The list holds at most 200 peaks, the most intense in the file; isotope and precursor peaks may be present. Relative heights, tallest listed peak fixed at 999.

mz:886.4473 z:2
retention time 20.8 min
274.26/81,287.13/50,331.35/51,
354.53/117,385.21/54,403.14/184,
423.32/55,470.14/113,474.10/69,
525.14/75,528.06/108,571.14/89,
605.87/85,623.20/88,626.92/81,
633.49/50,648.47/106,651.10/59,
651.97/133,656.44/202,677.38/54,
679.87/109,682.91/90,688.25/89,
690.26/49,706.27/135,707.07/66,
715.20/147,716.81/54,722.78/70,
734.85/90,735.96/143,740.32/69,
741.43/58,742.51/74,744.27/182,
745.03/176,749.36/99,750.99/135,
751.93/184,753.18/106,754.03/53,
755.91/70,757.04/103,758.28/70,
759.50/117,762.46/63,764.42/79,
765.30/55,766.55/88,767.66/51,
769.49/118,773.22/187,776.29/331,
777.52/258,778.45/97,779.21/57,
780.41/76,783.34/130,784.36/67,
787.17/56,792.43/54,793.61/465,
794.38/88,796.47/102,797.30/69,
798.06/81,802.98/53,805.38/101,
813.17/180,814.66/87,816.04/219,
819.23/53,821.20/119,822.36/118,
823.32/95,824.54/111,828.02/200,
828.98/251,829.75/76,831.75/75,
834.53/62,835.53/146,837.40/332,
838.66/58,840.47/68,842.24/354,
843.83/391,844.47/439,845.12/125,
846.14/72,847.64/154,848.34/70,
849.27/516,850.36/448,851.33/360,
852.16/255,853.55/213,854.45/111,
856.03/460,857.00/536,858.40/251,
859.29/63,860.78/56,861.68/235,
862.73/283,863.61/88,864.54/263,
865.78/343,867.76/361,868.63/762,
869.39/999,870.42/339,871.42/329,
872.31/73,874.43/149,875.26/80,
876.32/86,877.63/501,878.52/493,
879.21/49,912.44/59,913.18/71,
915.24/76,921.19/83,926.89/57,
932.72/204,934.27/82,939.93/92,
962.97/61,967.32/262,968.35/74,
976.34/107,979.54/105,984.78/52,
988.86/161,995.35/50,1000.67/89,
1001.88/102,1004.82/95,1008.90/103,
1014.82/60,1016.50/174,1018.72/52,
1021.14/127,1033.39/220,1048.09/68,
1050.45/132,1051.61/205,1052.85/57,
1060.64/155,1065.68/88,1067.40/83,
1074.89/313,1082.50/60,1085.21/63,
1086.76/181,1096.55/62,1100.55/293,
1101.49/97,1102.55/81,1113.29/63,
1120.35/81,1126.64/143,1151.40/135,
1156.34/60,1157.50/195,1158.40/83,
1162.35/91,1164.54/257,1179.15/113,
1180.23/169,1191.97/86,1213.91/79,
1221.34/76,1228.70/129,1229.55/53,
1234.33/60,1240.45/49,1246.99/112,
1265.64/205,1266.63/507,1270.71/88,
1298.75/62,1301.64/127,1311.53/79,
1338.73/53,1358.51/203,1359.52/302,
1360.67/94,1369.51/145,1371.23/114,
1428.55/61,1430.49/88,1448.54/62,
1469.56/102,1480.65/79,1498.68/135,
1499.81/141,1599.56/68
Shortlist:
1. VSVQGGSGPKVEEDEVR (very strong)
Precursor error: +3.0 ppm
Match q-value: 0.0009
Protein: Diacylglycerol O-acyltransferase 1 (Dgat1, Q9Z2A7)
Residues: 19-35
Precursor neutral mass: 1770.880 Da
Order not shown by the fragments: V3-Q4, G6-S7, K10-V11, E12-D14, V16-R17
Identified fragments:
y2	274.26
y3-H2O	385.21
y3	403.14
b9	769.49
y6	776.29
y15²⁺	793.61
y16²⁺	837.40
y7-NH3	858.40
y7-NH3+i	859.29
precursor-H2O²⁺	877.63
b11-NH3	979.54
y9-H2O	1082.50
y9	1100.55
y9+i	1101.49
y10	1157.50
y10+i	1158.40
y12	1301.64
y13	1358.51
b15-H2O	1480.65
b15	1498.68
b15+i	1499.81

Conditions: The sample comes from Mus musculus. The sample: material: pulmonary artery smooth muscle cells; treatment: hypoxia. The digest was prepared with trypsin. The data come from Orbitrap Fusion ETD. Fragment tolerance: 0.5 m/z.